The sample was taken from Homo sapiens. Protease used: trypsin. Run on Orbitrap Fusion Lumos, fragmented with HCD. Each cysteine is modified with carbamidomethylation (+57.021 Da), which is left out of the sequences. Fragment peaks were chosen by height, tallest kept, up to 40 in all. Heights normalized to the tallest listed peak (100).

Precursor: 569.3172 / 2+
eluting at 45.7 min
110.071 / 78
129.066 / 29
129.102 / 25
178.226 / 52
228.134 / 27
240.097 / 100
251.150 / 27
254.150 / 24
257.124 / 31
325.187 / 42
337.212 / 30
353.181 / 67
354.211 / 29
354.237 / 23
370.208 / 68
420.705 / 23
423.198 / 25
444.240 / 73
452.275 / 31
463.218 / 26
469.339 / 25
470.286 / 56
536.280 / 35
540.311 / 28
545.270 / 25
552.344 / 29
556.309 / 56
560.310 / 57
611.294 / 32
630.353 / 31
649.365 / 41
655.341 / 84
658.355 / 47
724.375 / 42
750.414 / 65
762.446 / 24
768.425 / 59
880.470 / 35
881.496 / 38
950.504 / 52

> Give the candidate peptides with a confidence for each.
QQILDGLHLT (firm)

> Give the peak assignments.
540.311 y5 | 257.124 b2 +QQ | 370.208 b3 +I | 655.341 b6 +LDG | 768.425 b7 +L | 240.097 b2-NH3 | 353.181 b3-NH3 | 750.414 b7-H2O | 444.240 b8-H2O++ | 560.310 p-H2O++ | 251.150 internal LH | 423.198 internal DGLH | 110.071 immonium H

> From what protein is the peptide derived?
Inhibin beta E chain (INHBE, P58166), residues 49 to 58.

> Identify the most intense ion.
You are looking at b2-NH3 at m/z 240.097, which corresponds to the first 2 residues (QQ), charge 1+ after loss of ammonia.